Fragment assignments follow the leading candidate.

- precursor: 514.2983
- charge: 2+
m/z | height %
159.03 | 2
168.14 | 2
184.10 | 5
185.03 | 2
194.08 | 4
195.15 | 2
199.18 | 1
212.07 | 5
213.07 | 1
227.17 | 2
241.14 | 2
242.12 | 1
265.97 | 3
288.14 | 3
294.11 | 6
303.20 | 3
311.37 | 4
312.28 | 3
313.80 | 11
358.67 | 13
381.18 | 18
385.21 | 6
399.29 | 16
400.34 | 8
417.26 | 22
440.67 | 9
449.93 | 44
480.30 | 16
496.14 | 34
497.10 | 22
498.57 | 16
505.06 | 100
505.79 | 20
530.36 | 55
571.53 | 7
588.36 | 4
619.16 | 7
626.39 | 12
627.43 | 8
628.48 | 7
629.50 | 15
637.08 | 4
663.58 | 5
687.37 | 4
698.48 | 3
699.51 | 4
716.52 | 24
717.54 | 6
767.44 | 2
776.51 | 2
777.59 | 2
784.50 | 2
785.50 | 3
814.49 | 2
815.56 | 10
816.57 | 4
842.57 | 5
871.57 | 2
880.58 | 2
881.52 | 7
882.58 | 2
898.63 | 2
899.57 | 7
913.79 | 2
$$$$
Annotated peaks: y_2 (303.20), y_3 (417.26), y_4 (530.36), y_5 (629.50), y_6 (716.52), y_6 2+ (358.67), y_7 (815.56), b_8 (881.52), y_6-H2O (698.48), y_6-NH3 (699.51), y_8-H2O (898.63), y_8-NH3 (899.57), y_8-H2O 2+ (449.93), b_3-H2O (294.11), b_4-H2O (381.18), b_5-H2O (480.30), b_4 or y_3-H2O (399.29), prec-H2O 2+ (505.06), y_6 isotope (717.54), y_7 isotope (816.57), b_8 isotope (882.58)
Peptide call: (pyro)-QTVSVLNRK
Conf.: 99%
Elemental formula: C44H78N14O14 | Mass error: -0.1 ppm | Intensity explained: 60% | Backbone bonds with an ion: 7 of 8 | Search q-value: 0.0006 | Protein: Coenzyme A disulfide reductase (cdr, A6QFI1) | Position in protein: 89-97 | Species: Staphylococcus aureus

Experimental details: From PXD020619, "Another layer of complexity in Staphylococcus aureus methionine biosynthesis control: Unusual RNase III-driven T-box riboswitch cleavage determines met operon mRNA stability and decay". The specimen is from Staphylococcus aureus subsp. aureus str. Newman. Conditions of this sample: strain: Newman; material: cells; medium: chemically defined medium without methionine; treatment: methionine addition after methionine deprivation; dose: 10 mM methionine. For digestion, trypsin was used. Fragment masses are of low resolution, good to about 0.5 m/z.